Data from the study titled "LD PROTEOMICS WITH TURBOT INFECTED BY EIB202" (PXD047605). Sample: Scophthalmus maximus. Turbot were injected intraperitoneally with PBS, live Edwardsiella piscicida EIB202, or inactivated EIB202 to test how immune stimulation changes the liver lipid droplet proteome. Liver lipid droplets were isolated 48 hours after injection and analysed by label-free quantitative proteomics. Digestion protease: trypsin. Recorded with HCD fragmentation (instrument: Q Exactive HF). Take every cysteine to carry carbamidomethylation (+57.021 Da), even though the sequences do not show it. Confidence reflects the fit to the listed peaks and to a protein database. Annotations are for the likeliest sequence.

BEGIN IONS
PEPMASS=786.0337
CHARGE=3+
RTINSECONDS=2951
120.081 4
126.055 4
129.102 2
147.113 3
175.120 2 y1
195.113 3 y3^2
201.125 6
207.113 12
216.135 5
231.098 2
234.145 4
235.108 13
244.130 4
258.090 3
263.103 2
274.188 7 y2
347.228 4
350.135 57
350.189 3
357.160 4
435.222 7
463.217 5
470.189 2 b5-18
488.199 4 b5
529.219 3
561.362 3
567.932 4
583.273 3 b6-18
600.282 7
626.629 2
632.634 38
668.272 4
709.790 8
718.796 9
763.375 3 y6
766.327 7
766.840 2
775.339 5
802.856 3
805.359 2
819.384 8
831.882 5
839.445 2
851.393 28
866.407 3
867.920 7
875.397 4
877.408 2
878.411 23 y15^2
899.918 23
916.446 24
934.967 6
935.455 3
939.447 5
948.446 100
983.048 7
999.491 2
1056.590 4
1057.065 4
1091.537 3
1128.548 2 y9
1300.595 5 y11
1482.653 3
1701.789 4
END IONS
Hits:
1. GATEEIPCVVGDEHVWTSDVR (good)
Modifications: only the fixed ones
Calculated monoisotopic mass: 2355.0801 Da
Mass error: -0.4 ppm
Share of listed intensity explained: 10%
Bonds covered: 8 of 20
Observed mass: 2355.079 Da
Order not fixed by the main ion series: G1-E5, P7-V10, G11-D12, E13-V15, W16-S18
Further peaks fit a co-eluting peptide: SFDIPPPPM(+15.99)GPDHDYDTIISK, charge 3, m/z 786.70; its peaks: y1 147.113, y2 234.145, b2 235.108, y3 347.228, b3 350.135, b4 463.217, y5 561.362, y9 1091.537, y15 1701.789